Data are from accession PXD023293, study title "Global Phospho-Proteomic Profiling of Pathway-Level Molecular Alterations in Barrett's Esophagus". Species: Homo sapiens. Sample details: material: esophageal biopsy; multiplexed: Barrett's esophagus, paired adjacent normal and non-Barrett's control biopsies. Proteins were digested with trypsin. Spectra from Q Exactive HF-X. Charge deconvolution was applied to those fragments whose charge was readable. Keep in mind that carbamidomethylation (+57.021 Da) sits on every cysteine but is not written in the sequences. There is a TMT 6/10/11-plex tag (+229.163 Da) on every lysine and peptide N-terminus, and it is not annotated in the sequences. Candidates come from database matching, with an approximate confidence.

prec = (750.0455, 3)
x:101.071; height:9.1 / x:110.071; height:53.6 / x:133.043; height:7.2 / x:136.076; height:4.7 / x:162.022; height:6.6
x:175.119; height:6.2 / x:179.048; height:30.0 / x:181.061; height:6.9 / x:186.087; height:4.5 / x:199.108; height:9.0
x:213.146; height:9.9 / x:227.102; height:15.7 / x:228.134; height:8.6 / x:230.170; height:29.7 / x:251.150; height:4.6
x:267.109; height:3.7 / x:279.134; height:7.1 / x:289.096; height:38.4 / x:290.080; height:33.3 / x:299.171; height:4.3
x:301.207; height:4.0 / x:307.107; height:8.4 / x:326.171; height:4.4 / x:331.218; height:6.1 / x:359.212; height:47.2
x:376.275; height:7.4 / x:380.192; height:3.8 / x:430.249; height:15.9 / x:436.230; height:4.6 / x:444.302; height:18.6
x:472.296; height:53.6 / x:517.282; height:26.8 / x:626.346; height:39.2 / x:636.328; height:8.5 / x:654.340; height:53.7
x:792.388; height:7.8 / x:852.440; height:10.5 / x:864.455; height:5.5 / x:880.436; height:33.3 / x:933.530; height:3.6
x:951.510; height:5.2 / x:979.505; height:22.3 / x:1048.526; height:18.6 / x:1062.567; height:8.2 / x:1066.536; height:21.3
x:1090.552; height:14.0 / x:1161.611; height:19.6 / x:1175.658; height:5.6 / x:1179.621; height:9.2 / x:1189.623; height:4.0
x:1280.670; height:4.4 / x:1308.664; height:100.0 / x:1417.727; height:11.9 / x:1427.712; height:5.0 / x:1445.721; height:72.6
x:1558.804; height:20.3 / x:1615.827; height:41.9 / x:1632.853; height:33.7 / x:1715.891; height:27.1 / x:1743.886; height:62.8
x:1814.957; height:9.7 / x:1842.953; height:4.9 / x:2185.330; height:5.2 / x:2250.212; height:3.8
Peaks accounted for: immonium Q 101.071 | immonium H 110.071 | immonium C(cam) 133.043 | y1 179.048 | int(GQ) 186.087 | int(PE-CO) 199.108 | int(PE) 227.102 | int(QV) 228.134 | intact tag 230.170 | int(HL) 251.150 | int(EH) 267.109 | y2-H2O 289.096 | y2-NH3 290.080 | int(LGQ) 299.171 | b1 301.207 | y2 307.107 | int(PEV) 326.171 | int(IEH) 380.192 | b2 430.249 | int(HLGQ) 436.230 | b3 517.282 | a4 626.346 | b4-H2O 636.328 | b4 654.340 | a6 852.440 | b6 880.436 | a7 951.510 | b7 979.505 | b8-H2O 1048.526 | b8 1066.536 | b9-H2O 1161.611 | b9 1179.621 | a10 1280.670 | b10 1308.664 | a11 1417.727 | b11-H2O 1427.712 | b11 1445.721 | b12 1558.804 | b13 1615.827 | a14 1715.891 | b14 1743.886 | a15 1814.957 | b15 1842.953
Proposed sequence: AESHPEVSIEHLGQVVQC (99%)
Calculated monoisotopic mass: 2247.1157 Da
Explained intensity: 78%
Bond coverage: 16 of 17
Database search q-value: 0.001
Protein's organism: Homo sapiens
Observed mass: 2247.115 Da
Specificity: one end was not made by the enzyme